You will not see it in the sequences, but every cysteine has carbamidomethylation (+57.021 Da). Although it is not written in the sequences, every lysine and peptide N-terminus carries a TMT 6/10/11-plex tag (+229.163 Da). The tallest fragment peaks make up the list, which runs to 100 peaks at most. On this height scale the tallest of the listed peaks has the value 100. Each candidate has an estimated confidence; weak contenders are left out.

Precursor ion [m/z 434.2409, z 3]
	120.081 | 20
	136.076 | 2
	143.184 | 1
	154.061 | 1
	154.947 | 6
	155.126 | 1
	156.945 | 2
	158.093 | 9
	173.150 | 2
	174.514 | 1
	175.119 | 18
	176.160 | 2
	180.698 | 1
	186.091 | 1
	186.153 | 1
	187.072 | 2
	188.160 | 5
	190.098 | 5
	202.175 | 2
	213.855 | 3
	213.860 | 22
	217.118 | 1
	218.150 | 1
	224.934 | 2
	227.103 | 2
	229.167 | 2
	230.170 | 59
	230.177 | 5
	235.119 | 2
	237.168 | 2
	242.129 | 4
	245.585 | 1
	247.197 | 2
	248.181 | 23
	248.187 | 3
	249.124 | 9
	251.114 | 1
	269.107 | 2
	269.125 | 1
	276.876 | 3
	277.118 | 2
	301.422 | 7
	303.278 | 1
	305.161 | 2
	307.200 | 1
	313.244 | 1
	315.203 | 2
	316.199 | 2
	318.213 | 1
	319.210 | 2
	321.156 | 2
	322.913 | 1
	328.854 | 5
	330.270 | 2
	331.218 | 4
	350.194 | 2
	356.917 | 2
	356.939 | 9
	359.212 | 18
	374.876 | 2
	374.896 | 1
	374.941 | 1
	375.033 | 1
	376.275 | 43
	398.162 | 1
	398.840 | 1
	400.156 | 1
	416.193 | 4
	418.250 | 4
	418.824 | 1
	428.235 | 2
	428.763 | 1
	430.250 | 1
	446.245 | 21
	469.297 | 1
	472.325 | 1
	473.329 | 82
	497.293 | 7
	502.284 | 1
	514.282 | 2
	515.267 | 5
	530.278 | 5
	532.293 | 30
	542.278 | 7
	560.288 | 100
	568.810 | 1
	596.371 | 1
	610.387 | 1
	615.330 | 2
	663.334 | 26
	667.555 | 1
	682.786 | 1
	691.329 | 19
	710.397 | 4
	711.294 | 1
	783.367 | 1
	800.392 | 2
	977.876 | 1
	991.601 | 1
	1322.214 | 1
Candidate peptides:
* ESNMHPK [high]
Formula: C50[13C]8H95N13[15N]2O16S
Monoisotopic mass: 1299.7011 Da
Precursor error: -0.2 ppm
Share of listed intensity explained: 61%
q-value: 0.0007
Measured neutral mass: 1299.701 Da
Order not fixed by the main ion series: none
Peak assignments:
| m/z | ion |
|---|---|
| 230.17 | cleaved tag |
| 235.12 | HP internal |
| 237.17 | y2(2+) |
| 269.11 | MH internal |
| 331.22 | a1 |
| 359.21 | b1 |
| 376.28 | y1 |
| 418.25 | a2 |
| 428.24 | y5(2+) |
| 446.25 | b2 |
| 473.33 | y2 |
| 532.29 | a3 |
| 542.28 | b3-H2O |
| 560.29 | b3 |
| 610.39 | y3 |
| 663.33 | a4 |
| 691.33 | b4 |

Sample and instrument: The material is from Mus musculus. Sample conditions: run type: fraction series; material: hippocampus; time: 12 months of age; extract: RIPA-insoluble fraction (8 M urea, 2% SDS); tmt mix: wild type and N40K transgenic; fraction: 35. The peptides come from proteins digested with trypsin. Fragmentation: HCD; instrument: Q Exactive HF.